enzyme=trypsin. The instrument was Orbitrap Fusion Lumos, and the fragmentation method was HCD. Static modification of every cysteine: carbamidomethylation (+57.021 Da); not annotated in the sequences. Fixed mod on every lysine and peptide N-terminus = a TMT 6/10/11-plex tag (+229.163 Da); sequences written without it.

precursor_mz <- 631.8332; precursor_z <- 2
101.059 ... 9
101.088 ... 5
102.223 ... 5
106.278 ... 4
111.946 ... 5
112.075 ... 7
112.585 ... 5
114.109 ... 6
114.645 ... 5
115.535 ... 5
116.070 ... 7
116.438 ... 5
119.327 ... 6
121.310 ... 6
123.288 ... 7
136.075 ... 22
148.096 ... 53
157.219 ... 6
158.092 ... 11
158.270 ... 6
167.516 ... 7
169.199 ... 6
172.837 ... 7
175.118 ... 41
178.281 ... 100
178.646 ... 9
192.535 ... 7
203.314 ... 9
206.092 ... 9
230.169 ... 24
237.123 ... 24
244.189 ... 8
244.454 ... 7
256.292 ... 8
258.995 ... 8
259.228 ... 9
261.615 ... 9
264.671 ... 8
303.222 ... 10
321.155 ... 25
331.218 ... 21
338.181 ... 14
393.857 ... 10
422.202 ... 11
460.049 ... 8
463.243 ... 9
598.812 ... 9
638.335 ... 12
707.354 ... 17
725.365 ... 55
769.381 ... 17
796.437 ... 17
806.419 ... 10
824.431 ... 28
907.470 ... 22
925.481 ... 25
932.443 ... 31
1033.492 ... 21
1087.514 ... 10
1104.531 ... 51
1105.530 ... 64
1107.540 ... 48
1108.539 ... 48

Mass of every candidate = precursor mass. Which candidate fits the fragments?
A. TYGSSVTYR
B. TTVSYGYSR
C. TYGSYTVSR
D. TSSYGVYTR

A fits best. Matching b and y ions: 9 for A, 3 for B, 5 for C and 5 for D.

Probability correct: 0.99
Assignments: b5 = 725.365, y1 = 175.118, y8 = 932.443, b6 = 824.431, y2-17 = 321.155, b7 = 925.481, intact tag = 230.169, immonium Y = 136.075, b7-18 = 907.470, b1 = 331.218, a6 = 796.437, b5-18 = 707.354, y7 = 769.381, y2 = 338.181, b4 = 638.335, y1-17 = 158.092, y3-17 = 422.202, a1 = 303.222, b6-18 = 806.419